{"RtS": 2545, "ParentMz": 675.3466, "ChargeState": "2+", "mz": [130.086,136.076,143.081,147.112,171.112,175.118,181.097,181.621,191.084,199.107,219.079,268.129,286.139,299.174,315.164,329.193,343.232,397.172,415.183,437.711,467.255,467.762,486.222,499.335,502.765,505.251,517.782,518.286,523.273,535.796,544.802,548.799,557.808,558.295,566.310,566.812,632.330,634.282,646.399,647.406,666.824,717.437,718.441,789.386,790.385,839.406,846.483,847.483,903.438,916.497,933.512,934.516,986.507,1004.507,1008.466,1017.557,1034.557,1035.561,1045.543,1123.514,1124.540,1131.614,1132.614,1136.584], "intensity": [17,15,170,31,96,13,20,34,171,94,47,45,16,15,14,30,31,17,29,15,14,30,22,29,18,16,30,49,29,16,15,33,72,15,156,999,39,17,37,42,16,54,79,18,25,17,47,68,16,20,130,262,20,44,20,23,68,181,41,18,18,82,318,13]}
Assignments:
| m/z | ion |
|---|---|
| 147.112 | y1+ +K |
| 343.232 | y3+ +PV |
| 499.335 | y4+ +R |
| 646.399 | y5+ +F |
| 717.437 | y6+ +A |
| 846.483 | y7+ +E |
| 933.512 | y8+ +S |
| 467.255 | y8++ |
| 1034.557 | y9+ +T |
| 517.782 | y9++ |
| 1131.614 | y10+ +P |
| 566.310 | y10++ |
| 219.079 | b2+ +SM |
| 130.086 | y1-NH3+ |
| 191.084 | a2+ |
| 666.824 | precursor-NH3++ |
| 268.129 | int PTS-H2O |
| 286.139 | int PTS |
| 415.183 | int PTSE |
Best match: SMPTSEAFRPVK - 0.99
Precursor error: -1.7 ppm
Intensity explained: 25%
Backbone bonds with an ion: 9 of 11
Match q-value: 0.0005

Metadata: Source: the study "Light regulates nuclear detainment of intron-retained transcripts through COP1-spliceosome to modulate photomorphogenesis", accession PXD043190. The sample comes from Arabidopsis thaliana. Sample details: genotype: DCS3 overexpression (HA tag); treatment: immunoprecipitation bait DCS3 (HA tag). Proteins were cut into peptides with trypsin. Instrument = Orbitrap Fusion; fragmentation = HCD.